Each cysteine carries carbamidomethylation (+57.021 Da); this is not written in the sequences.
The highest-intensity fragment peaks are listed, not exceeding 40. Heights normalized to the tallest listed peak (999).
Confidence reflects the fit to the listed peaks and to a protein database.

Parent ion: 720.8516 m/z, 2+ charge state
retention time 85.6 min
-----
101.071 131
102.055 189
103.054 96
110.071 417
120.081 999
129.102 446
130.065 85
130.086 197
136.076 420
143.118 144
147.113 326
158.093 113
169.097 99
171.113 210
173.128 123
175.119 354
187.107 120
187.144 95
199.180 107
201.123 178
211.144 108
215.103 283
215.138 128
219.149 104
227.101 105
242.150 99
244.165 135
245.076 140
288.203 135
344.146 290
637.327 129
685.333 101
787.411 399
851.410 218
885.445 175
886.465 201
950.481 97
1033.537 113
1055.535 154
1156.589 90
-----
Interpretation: VDEFVGM[Oxidation]LDMLR
Confidence in the match: likely, 65%
Other possibilities: VDEFVGMLDM[Oxidation]LR (unlikely, 25%)
Source protein: Biogenesis of lysosome-related organelles complex 1 subunit 4 (BLOC1S4, Q9NUP1); Precursor neutral mass: 1439.689 Da
Fragment assignments, taking the likeliest candidate:
102.055  immonium E
120.081  immonium F
158.093  y1-NH3
175.119  y1
187.107  a2
215.103  b2
288.203  y2
344.146  b3
787.411  y7-CH4SO
851.410  y7
950.481  y8

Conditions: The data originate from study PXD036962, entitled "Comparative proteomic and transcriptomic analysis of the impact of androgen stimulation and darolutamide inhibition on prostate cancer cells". Source organism: Homo sapiens. Conditions of this sample: strain: VCaP; material: prostate cancer cell line. Protease for the digest: trypsin. MS instrument: Q Exactive Plus | fragmentation: HCD.